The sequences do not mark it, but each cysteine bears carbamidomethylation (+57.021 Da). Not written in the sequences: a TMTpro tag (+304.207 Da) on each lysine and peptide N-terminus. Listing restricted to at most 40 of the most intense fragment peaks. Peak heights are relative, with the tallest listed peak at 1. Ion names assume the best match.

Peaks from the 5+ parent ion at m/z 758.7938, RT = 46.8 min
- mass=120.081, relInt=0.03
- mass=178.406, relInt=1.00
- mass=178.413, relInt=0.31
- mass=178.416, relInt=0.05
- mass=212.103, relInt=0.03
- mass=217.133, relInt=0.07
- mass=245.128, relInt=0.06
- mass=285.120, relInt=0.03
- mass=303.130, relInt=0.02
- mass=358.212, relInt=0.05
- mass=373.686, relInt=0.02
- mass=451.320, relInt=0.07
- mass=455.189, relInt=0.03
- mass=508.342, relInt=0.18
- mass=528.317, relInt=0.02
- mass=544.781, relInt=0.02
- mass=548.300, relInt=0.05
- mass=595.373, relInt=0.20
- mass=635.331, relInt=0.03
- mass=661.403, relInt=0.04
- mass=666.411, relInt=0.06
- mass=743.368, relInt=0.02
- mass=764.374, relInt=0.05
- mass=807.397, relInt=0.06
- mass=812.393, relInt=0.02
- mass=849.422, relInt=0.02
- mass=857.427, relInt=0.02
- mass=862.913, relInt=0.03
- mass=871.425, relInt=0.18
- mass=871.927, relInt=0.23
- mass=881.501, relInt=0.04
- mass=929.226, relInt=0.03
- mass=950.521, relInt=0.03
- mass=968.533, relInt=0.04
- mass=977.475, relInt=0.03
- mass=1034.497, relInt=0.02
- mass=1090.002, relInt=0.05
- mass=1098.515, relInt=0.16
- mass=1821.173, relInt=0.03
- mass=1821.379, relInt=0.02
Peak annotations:
immonium F	120.08
internal SGGT	303.13
internal PFL	358.21
y1	451.32
internal PNGGE	455.19
y2	508.34
internal PFLIG	528.32
b3	548.30
y3	595.37
b4	635.33
y4	666.41
b11 2+	743.37
b5	764.37
b12 2+	807.40
b13-NH3 2+	862.91
b13 2+	871.43
b13 2+ iso1	871.93
y7	881.50
y8-H2O	950.52
y8	968.53
b18-NH3 2+	1090.00
b18 2+	1098.52
Best hit: AGDSEQTLQNHQQPNGGEPFLIGVSGGTASGK
ID confidence: fairly confident, 90%
PTMs: only the fixed ones; Monoisotopic mass: 3788.9215 Da; Precursor error: +2.9 ppm; Intensity explained: 47%; Cleavages seen: 13 of 31; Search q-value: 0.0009; Source protein: Uridine-cytidine kinase 2 (UCK2, Q9BZX2); Observed mass: 3788.933 Da; Stretches of unproven order: A1-D3, Q6-H11, P14-E18, P19-V24, G26-T28

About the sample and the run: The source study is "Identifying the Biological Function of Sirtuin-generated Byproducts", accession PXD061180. Origin (species): Homo sapiens. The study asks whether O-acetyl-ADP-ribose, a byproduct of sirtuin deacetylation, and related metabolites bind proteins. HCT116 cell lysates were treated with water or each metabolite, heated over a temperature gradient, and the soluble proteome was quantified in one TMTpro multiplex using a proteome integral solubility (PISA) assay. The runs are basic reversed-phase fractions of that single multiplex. Recorded for this sample: strain: HCT116; material: cell lysate; extract: soluble fraction after 48-58 °C heat gradient; multiplexed treatments: water control, O-acetyl-ADP-ribose, ADP-ribose, nicotinamide, NAD, AMP (1 mM each). Peptides were generated by digestion with trypsin. These are HCD spectra acquired on Orbitrap Fusion Lumos.